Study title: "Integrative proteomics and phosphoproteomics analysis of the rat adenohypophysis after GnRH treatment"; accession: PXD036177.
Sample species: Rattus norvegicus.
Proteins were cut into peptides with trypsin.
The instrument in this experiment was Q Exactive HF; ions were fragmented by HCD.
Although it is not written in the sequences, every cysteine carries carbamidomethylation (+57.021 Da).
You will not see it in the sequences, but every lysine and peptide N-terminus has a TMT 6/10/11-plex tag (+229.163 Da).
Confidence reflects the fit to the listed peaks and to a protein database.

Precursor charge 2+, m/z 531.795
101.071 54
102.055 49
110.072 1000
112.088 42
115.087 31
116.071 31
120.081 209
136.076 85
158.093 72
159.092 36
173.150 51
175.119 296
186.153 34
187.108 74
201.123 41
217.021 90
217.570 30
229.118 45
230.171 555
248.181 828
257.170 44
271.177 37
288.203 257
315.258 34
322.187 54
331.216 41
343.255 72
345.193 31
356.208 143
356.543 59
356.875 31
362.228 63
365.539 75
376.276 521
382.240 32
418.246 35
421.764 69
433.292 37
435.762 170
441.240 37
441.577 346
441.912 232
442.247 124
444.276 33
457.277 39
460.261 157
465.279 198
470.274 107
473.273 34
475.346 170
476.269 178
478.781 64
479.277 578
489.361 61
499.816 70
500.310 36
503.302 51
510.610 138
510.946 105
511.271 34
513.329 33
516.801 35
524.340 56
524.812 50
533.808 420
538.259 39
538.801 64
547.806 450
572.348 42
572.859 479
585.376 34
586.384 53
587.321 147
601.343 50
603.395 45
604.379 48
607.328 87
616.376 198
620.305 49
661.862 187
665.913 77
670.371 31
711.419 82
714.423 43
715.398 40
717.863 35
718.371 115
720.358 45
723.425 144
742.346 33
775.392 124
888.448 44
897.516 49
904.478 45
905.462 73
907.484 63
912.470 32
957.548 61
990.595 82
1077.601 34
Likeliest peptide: LEDMGLR (90%)
Mods: only the fixed ones
Molecular formula: C42[13C]4H80N11[15N]O14S
Calculated monoisotopic mass: 1061.5742 Da
Backbone bonds with an ion: 5 of 6
Protein match: Oxysterol-binding protein (Osbp2, D3ZHG4)
Protein positions: 648-654
Taxon: Rattus norvegicus
Stretches of unproven order: E2-D3
Explained peaks: 175.119 (y(1) +R) | 288.203 (y(2) +L) | 476.269 (y(4) +MG) | 343.255 (b(1) +L) | 587.321 (b(3) +ED) | 718.371 (b(4) +M) | 775.392 (b(5) +G) | 158.093 (y(1)-NH3) | 271.177 (y(2)-NH3) | 315.258 (a(1)) | 102.055 (imm E) | 112.088 (imm R-NH3) | 230.171 (tag ion)